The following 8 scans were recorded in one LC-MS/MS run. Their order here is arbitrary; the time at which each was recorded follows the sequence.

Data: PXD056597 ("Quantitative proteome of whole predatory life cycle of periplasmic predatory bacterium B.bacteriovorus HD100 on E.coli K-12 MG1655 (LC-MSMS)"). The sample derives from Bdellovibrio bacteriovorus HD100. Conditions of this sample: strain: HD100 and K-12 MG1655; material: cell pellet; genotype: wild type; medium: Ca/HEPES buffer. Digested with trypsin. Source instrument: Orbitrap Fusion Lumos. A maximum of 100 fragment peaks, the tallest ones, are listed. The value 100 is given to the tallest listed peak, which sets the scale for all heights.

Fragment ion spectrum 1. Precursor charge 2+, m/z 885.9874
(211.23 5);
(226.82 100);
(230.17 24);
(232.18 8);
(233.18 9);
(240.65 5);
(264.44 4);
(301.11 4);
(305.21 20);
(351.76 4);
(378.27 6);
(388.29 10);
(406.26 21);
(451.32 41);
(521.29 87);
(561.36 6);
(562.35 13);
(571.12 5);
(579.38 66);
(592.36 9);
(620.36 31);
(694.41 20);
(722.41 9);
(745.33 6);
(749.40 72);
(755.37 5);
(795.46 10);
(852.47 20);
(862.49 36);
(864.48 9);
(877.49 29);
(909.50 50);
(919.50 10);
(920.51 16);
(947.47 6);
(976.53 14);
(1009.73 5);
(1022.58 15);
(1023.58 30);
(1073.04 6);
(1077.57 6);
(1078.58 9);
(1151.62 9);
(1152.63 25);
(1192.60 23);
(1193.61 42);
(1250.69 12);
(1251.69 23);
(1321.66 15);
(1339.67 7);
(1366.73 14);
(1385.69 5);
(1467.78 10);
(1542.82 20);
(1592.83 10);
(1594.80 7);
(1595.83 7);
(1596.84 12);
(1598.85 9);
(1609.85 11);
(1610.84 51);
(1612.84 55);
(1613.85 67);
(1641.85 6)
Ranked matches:
1. (+304.21)-TDVELGGTDQK(+304.21): 99%
Peak assignments: 305.21: intact tag, 378.27: a1, 406.26: b1, 451.32: y1, 521.29: b2, 561.36: y2-H2O, 562.35: y2-NH3, 579.38: y2, 592.36: a3, 620.36: b3, 694.41: y3, 749.40: b4, 795.46: y4, 852.47: y5, 862.49: b5, 909.50: y6, 919.50: b6, 976.53: b7, 1022.58: y7, 1077.57: b8, 1151.62: y8, 1192.60: b9, 1250.69: y9
Retention time: 51.0 min

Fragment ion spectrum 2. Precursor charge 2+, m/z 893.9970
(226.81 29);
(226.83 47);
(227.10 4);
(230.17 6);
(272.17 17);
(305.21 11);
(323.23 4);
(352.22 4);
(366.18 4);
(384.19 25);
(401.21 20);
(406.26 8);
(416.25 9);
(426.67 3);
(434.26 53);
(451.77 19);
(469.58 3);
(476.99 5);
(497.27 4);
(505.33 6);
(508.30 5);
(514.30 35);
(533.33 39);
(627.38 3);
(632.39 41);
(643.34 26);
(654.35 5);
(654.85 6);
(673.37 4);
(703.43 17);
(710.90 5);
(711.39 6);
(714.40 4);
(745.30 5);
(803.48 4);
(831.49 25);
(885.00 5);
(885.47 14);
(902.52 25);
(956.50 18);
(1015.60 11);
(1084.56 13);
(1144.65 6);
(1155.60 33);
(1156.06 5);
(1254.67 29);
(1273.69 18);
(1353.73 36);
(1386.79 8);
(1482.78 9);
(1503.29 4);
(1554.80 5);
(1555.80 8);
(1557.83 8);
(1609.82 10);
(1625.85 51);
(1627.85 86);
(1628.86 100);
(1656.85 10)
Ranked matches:
1. (+304.21)-EVVAQAIEELPER: 99%
Peak assignments: 227.10: internal PE, 305.21: intact tag, 384.19: y3-NH3, 401.21: y3, 406.26: a1, 434.26: b1, 497.27: y4-NH3, 505.33: a2, 514.30: y4, 533.33: b2, 632.39: b3, 643.34: y5, 703.43: b4, 831.49: b5, 885.00: p-H2O^2, 885.47: y7, 902.52: b6, 956.50: y8, 1015.60: b7, 1084.56: y9, 1144.65: b8, 1155.60: y10, 1254.67: y11, 1273.69: b9, 1353.73: y12, 1386.79: b10
Retention time: 76.2 min

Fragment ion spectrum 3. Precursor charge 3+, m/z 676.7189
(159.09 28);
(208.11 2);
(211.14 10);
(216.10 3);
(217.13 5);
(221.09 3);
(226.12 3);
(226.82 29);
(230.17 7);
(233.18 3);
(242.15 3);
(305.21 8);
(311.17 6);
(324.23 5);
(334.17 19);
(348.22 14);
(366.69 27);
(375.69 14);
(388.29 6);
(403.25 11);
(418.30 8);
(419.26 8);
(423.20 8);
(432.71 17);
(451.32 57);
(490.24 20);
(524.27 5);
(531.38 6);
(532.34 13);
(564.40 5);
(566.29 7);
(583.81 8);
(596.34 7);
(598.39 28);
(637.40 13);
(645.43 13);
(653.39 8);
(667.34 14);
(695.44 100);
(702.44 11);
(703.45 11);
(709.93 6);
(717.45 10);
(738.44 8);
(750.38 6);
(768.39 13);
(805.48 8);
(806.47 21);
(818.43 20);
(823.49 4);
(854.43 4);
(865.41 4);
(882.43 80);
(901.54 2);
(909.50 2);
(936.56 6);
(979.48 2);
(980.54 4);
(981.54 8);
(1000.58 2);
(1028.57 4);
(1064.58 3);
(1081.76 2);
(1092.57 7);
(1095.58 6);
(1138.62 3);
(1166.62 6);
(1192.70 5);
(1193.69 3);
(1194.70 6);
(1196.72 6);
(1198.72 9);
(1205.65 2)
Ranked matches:
1. (+304.21)-M(+15.99)NTTNPLLQPFK(+304.21): 99%
Peak assignments: 211.14: internal PL, 216.10: internal NT, 226.12: internal QP, 242.15: internal LQ, 305.21: intact tag, 324.23: internal PLL, 348.22: y3^2, 451.32: y1, 566.29: b2, 598.39: y2, 667.34: b3, 695.44: y3, 750.38: b4-H2O, 768.39: b4, 805.48: y4-H2O, 806.47: y4-NH3, 818.43: b5-CH4SO, 854.43: a5, 865.41: b5-NH3, 882.43: b5, 979.48: b6, 1028.57: b7-CH4SO, 1064.58: a7, 1092.57: b7, 1205.65: b8
Retention time: 76.9 min

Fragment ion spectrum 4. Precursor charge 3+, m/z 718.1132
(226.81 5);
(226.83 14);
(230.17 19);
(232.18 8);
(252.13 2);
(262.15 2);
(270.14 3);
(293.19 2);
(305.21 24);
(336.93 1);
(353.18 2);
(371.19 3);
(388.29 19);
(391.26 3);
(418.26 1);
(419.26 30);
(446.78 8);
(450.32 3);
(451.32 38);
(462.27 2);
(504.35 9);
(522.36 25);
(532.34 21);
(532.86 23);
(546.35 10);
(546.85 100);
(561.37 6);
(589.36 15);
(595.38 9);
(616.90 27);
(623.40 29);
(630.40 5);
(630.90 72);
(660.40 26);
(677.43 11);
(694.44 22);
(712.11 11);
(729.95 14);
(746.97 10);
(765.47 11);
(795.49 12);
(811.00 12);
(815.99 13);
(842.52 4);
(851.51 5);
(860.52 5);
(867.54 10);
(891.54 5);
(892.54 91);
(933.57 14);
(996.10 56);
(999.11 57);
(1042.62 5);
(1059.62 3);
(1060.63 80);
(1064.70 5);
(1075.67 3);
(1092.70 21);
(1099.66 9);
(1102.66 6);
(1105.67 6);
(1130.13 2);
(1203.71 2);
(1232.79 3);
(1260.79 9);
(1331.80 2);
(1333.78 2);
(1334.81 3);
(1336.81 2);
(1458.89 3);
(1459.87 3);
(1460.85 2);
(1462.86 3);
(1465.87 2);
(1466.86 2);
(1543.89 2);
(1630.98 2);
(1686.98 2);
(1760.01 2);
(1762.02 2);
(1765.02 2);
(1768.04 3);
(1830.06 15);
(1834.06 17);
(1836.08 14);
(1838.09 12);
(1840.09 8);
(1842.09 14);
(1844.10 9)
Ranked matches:
1. (+304.21)-NLGAK(+304.21)PAPTATAK(+304.21): 99%
Peak assignments: 252.13: internal APT-H2O, 270.14: internal APT, 305.21: intact tag, 371.19: internal PTAT, 391.26: a1, 419.26: b1, 446.78: y6^2, 451.32: y1, 504.35: a2, 522.36: y2, 532.34: b2, 546.85: b5^2, 561.37: a3, 589.36: b3, 595.38: b6^2, 623.40: y3, 630.90: b7^2, 660.40: b4, 694.44: y4, 712.11: p-H2O^3, 729.95: b9^2, 746.97: y9^2, 765.47: b10^2, 795.49: y5, 811.00: y11^2, 815.99: b11^2, 851.51: b12^2, 867.54: y12^2, 892.54: y6, 1042.62: y8-H2O, 1060.63: y8, 1064.70: a5, 1075.67: b5-NH3, 1092.70: b5, 1232.79: a7, 1260.79: b7, 1458.89: b9, 1630.98: b11
Retention time: 49.6 min

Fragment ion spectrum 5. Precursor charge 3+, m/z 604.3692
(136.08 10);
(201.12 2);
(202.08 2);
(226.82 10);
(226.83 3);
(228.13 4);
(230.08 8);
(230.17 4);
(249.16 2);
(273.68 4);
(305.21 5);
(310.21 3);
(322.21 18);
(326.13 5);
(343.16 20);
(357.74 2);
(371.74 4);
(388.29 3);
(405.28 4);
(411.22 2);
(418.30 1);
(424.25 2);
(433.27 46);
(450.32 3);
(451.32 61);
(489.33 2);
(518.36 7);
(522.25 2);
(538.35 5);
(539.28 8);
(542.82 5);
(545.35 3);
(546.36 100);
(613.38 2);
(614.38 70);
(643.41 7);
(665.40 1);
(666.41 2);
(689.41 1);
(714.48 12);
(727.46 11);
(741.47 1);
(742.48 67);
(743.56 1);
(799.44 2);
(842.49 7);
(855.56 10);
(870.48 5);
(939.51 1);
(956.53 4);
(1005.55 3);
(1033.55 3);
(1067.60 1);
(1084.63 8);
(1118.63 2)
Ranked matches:
1. (+304.21)-QLPVLNDLYK(+304.21): 99%
Peak assignments: 136.08: immonium Y, 202.08: internal ND-CO, 228.13: internal LN, 230.08: internal ND, 305.21: intact tag, 310.21: internal LPV, 343.16: internal LND, 405.28: a1, 424.25: internal PVLN, 433.27: b1, 451.32: y1, 518.36: a2, 539.28: internal PVLND, 546.36: b2, 614.38: y2, 643.41: b3, 714.48: a4, 727.46: y3, 742.48: b4, 842.49: y4, 855.56: b5, 939.51: y5-NH3, 956.53: y5, 1067.60: b7-NH3, 1084.63: b7
Retention time: 83.3 min

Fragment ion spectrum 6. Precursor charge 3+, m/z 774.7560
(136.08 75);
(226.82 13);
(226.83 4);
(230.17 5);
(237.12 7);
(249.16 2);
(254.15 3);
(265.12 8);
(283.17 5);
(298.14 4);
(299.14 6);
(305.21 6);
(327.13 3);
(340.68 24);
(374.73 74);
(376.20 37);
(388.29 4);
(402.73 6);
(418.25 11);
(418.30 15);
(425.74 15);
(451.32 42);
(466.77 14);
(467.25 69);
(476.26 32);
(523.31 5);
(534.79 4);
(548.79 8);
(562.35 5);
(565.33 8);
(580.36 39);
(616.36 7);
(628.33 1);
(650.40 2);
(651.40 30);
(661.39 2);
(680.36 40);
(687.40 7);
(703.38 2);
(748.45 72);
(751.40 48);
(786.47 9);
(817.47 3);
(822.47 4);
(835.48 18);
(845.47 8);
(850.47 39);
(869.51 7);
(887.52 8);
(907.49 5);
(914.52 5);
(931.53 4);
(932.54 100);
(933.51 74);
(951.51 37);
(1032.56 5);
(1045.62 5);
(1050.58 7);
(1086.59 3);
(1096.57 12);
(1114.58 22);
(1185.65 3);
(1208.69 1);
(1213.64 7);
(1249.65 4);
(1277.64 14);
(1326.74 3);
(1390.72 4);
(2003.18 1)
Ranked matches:
1. (+304.21)-LM(+15.99)DAVTYYLPSPAEK(+304.21): 99%
Peak assignments: 136.08: immonium Y, 237.12: internal TY-CO, 265.12: internal TY, 298.14: internal PAE, 299.14: internal YY-CO, 305.21: intact tag, 327.13: internal YY, 374.73: y4^2, 418.25: y5^2, 418.30: b1, 451.32: y1, 466.77: y6^2, 523.31: y7^2, 562.35: y2-H2O, 565.33: b2, 580.36: y2, 616.36: b3-CH4SO, 651.40: y3, 680.36: b3, 687.40: b4-CH4SO, 748.45: y4, 751.40: b4, 786.47: b5-CH4SO, 817.47: y5-H2O, 822.47: a5, 835.48: y5, 850.47: b5, 887.52: b6-CH4SO, 914.52: y6-H2O, 932.54: y6, 933.51: b6-H2O, 951.51: b6, 1045.62: y7, 1050.58: b7-CH4SO, 1096.57: b7-H2O, 1114.58: b7, 1208.69: y8, 1213.64: b8-CH4SO, 1249.65: a8, 1277.64: b8, 1390.72: b9
Retention time: 81.5 min

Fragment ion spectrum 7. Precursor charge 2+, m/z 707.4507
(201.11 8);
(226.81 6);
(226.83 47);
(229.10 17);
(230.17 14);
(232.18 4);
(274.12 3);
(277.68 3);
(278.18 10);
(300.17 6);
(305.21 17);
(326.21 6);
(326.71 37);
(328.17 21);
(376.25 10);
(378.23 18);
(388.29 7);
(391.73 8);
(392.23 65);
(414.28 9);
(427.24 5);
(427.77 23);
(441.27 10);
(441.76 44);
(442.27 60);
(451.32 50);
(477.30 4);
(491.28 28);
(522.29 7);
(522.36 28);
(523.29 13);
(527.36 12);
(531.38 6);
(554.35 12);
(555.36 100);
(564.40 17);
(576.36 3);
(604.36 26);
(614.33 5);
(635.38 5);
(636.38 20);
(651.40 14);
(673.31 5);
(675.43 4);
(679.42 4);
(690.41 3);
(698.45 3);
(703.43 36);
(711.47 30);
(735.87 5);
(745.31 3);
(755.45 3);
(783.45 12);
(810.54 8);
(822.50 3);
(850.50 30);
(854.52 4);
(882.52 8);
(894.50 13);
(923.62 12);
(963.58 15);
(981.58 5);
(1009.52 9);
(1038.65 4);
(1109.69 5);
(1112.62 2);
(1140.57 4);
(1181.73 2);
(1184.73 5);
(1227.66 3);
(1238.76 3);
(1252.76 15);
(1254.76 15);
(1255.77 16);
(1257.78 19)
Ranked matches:
1. (+304.21)-ADLVFLK(+304.21): 99%
Peak assignments: 305.21: intact tag, 376.25: b1, 451.32: y1, 491.28: b2, 564.40: y2, 576.36: a3, 604.36: b3, 675.43: a4, 698.45: p-H2O^2, 703.43: b4, 711.47: y3, 810.54: y4, 822.50: a5, 850.50: b5, 923.62: y5, 963.58: b6, 1038.65: y6
Apparently also in the isolation window: (+304.21)-HIPMVVMDWGEAK(+304.21)/3 at m/z 707.72, with 522.36: y2, 555.36: b2, 651.40: y3, 783.45: b4, 882.52: b5, 894.50: y5, 981.58: b6, 1009.52: y6, 1112.62: b7, 1140.57: y7, 1227.66: b8
Retention time: 81.9 min

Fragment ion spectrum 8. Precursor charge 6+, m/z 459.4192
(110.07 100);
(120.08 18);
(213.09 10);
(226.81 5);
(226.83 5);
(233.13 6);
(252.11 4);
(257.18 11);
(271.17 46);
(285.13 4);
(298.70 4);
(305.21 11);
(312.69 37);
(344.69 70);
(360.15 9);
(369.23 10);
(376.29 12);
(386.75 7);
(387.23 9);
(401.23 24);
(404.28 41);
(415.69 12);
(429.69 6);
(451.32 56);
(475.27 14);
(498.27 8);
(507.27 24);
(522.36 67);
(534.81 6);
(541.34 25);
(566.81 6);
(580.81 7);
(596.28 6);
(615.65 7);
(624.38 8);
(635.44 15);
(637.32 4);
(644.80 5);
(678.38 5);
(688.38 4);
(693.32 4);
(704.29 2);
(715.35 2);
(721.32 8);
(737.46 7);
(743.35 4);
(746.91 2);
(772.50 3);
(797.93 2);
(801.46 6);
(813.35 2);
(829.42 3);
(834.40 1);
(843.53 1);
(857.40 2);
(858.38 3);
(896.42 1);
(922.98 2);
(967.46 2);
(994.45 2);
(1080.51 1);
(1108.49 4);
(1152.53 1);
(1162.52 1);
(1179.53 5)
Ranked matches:
1. (+304.21)-VHM(+15.99)LPDFVHFNHNAHIAK(+304.21): 99%
Peak assignments: 110.07: immonium H, 120.08: immonium F, 213.09: internal PD, 252.11: internal NH, 271.17: b2^2, 285.13: internal HF, 305.21: intact tag, 344.69: b3^2, 360.15: internal PDF, 376.29: a1, 386.75: y4^2, 401.23: b4^2, 404.28: b1, 451.32: y1, 498.27: y10^3, 507.27: b6^2, 522.36: y2, 541.34: b2, 580.81: b7^2, 596.28: internal PDFVH, 624.38: b3-CH4SO, 635.44: y3, 678.38: y9^2, 688.38: b3, 737.46: b4-CH4SO, 743.35: internal PDFVHF, 746.91: y10^2, 772.50: y4, 801.46: b4, 829.42: b11^2, 843.53: y5
Retention time: 62.7 min